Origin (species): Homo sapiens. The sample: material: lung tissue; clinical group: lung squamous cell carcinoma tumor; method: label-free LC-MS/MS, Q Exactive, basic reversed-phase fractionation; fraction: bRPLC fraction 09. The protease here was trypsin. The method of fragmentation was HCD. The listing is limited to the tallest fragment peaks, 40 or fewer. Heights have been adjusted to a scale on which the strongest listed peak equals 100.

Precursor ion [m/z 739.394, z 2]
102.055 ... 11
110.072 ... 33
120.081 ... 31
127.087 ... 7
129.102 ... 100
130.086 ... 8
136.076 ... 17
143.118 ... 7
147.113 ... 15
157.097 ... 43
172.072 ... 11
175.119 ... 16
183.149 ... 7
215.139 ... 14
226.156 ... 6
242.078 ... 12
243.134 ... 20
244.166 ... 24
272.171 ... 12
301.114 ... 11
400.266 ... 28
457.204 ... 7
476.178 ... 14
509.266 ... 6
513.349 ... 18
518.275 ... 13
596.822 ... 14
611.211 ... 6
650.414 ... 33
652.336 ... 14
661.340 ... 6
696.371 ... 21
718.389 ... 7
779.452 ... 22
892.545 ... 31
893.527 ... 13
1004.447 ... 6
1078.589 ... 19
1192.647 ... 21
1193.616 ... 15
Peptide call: (+43.01)-LENGELEHIRPK
How sure: very high, 99%
Other possibilities: none in contention
Modified residues: carbamylation on the N-terminus
Molecular formula: C63H104N20O21
Bond coverage: 11 of 11
Source protein: Platelet-activating factor acetylhydrolase IB subunit alpha1 (PAFAH1B3, Q15102)
Taxon: Homo sapiens
Identified fragments:
- 102.055: E immonium
- 110.072: H immonium
- 129.102: a1+
- 130.086: y1-NH3+
- 147.113: y1+
- 157.097: b1+
- 172.072: internal NG
- 215.139: internal EL-CO
- 226.156: y2-H2O+
- 243.134: internal EL
- 244.166: y2+
- 301.114: internal ENG
- 400.266: y3+
- 457.204: b4+
- 513.349: y4+
- 596.822: y10++
- 650.414: y5+
- 652.336: y11-H2O++
- 661.340: y11++
- 779.452: y6+
- 892.545: y7+
- 1078.589: y9+
- 1192.647: y10+